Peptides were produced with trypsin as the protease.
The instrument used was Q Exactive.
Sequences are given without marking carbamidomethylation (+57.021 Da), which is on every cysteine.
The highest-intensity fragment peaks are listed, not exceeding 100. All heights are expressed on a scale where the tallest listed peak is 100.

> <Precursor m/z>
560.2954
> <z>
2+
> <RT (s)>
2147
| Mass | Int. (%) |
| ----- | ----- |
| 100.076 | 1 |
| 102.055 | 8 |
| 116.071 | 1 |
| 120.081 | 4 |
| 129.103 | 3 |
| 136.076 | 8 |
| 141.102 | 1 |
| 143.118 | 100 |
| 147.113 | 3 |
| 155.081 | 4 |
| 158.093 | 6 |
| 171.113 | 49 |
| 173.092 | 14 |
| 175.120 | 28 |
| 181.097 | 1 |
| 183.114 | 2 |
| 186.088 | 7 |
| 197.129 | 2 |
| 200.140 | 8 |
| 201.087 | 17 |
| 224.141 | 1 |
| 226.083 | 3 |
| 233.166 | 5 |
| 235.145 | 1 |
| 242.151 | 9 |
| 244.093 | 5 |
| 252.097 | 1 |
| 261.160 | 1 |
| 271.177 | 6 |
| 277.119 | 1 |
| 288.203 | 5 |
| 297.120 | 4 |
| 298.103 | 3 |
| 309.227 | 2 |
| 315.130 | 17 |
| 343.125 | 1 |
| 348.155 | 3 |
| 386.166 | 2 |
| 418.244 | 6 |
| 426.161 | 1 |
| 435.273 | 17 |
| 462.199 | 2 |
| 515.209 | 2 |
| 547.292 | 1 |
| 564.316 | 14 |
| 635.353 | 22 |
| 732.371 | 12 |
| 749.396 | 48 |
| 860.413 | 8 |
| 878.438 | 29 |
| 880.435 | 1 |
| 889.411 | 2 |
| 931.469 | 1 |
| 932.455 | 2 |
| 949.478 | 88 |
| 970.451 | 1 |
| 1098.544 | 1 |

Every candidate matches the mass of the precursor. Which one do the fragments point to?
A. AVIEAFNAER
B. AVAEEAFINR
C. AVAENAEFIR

C, i.e. AVAENAEFIR. Matched b and y ions stand at 3 for A, 6 for B and 10 for C.

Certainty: 0.99
Identified fragments:
immonium E: 102.055
immonium F: 120.081
a2: 143.118
y1-NH3: 158.093
b2: 171.113
int AE-CO: 173.092
y1: 175.120
int NA: 186.088
int AE: 201.087
b3-H2O: 224.141
int EN-H2O: 226.083
int FI-CO: 233.166
b3: 242.151
int EN: 244.093
int FI: 261.160
y2-NH3: 271.177
int EF: 277.119
y2: 288.203
int AEN-H2O: 297.120
int AEN: 315.130
int AEF: 348.155
int AENA: 386.166
y3-NH3: 418.244
y3: 435.273
int NAEF: 462.199
y4-NH3: 547.292
y4: 564.316
y5: 635.353
y6-NH3: 732.371
y6: 749.396
y7: 878.438
y8-H2O: 931.469
y8-NH3: 932.455
y8: 949.478